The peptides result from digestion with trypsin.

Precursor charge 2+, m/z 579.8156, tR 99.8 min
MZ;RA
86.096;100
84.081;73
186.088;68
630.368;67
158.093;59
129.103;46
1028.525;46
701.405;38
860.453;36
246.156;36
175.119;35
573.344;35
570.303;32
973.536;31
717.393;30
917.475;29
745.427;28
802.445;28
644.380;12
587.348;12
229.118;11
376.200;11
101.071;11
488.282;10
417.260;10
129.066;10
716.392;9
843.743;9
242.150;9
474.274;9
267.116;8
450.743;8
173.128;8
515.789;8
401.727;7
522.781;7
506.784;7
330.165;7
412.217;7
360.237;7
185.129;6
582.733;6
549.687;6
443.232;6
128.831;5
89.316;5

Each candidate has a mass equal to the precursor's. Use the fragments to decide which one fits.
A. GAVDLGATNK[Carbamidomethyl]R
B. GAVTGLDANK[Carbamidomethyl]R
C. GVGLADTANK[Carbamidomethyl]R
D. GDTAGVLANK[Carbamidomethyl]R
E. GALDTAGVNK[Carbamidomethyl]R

E
Matched b and y ions by option: 5 for A, 5 for B, 3 for C, 3 for D and 12 for E.

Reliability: 90%
Annotated peaks: y1 at 175.119 | y2 at 360.237 | y3 at 474.274 | y4 at 573.344 | y5 at 630.368 | y6 at 701.405 | y7 at 802.445 | y7 2+ at 401.727 | y8 at 917.475 | y9 2+ at 515.789 | b2 at 129.066 | b3 at 242.150 | y1-NH3 at 158.093 | y9-H2O 2+ at 506.784 | a2 at 101.071 | int. AL at 185.129 | int. LD at 229.118 | int. LDT at 330.165 | imm. L/I at 86.096